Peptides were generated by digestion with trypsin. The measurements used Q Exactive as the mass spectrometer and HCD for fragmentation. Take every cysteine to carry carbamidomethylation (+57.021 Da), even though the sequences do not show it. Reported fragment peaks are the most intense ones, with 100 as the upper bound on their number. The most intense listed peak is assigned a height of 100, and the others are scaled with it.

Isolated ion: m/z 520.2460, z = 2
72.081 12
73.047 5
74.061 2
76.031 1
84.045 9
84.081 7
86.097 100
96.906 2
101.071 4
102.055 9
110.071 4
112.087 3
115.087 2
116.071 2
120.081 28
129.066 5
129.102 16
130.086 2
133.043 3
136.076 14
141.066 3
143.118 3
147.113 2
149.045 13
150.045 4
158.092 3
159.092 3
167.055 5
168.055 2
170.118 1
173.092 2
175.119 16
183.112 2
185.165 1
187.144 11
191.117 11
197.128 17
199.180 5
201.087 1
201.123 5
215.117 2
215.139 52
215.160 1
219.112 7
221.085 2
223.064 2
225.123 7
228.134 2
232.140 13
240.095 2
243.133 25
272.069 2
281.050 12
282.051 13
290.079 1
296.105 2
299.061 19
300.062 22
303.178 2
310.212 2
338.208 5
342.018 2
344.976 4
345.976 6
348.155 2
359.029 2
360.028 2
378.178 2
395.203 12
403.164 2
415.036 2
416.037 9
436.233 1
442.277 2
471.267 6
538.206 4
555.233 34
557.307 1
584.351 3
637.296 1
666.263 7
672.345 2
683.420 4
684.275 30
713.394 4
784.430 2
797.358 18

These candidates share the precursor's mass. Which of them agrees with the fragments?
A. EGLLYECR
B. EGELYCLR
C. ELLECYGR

Pick C, ELLECYGR.

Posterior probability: 99%
Peak annotations:
m/z 84.045: immonium E-H2O
m/z 86.097: immonium L/I
m/z 102.055: a(1)
m/z 112.087: immonium R-NH3
m/z 133.043: immonium C(cam)
m/z 136.076: immonium Y
m/z 158.092: y(1)-NH3
m/z 175.119: y(1)
m/z 215.139: a(2)
m/z 225.123: b(2)-H2O
m/z 232.140: y(2)
m/z 243.133: b(2)
m/z 272.069: int EC-H2O
m/z 290.079: int EC
m/z 338.208: b(3)-H2O
m/z 378.178: y(3)-NH3
m/z 395.203: y(3)
m/z 403.164: int LEC
m/z 538.206: y(4)-NH3
m/z 555.233: y(4)
m/z 666.263: y(5)-H2O
m/z 684.275: y(5)
m/z 797.358: y(6)